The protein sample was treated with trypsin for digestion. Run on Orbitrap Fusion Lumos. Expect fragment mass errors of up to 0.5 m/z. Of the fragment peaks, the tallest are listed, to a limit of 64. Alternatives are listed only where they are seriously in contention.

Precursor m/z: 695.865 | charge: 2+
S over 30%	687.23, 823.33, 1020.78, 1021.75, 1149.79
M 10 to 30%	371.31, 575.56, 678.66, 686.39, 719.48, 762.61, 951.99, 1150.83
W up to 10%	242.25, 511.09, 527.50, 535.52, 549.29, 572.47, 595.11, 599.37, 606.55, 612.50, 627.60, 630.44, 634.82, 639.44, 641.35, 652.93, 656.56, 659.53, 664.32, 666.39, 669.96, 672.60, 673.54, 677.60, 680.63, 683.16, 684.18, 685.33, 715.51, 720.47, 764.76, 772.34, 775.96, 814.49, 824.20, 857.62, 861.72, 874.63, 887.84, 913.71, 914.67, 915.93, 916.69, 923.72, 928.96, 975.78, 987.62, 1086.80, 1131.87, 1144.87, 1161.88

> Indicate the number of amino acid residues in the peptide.
Residues: 13.

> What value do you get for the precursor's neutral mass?
Using (m/z − 1.00728) × 2, the mass is 1389.715 Da.

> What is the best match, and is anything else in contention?
LQEPGFLDSVASK (firm)

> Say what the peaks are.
{"1020.78": "y10", "1149.79": "y11", "1021.75": "y10 iso1", "687.23": "parent-H2O++", "371.31": "b3", "1150.83": "y11 iso1", "719.48": "y7", "575.56": "y11++", "242.25": "b2", "606.55": "y6", "923.72": "y9", "720.47": "y7 iso1", "987.62": "b9", "639.44": "y12++"}

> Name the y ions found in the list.
y6, y7, y9, y10, y11 and y12.

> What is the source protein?
Uncharacterized protein (SELMODRAFT_119949, D8SLG9), residues 382 to 394.